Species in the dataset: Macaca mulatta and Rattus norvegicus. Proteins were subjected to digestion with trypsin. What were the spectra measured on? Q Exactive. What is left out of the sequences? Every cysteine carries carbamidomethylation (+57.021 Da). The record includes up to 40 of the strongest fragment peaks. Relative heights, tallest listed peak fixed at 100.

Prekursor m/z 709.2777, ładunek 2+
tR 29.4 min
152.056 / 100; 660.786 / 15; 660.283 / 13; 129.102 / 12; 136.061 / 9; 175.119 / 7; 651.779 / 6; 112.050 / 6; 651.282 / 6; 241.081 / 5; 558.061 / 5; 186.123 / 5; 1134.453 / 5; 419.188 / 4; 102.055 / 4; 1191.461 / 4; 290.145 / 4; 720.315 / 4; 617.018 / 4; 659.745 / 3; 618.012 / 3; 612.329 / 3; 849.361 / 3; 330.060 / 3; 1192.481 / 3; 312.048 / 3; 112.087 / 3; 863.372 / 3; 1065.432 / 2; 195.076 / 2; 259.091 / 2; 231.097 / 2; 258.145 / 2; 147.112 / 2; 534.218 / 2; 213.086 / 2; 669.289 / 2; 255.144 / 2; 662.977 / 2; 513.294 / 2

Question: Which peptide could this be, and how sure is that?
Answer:
#1 KGS[Phospho]SEESVDEDR: 95%
#2 KGSS[Phospho]EESVDEDR: 5%

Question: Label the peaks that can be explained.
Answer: 175.119 [y1], 290.145 [y2], 419.188 [y3], 534.218 [y4], 720.315 [y6], 849.361 [y7], 1065.432 [y9], 186.123 [b2], 1134.453 [y10-H3PO4], 255.144 [b3-H3PO4], 660.283 [p-H3PO4 2+], 102.055 [immonium E], 112.087 [immonium R-NH3], 660.786 [p-H3PO4 2+ 13C]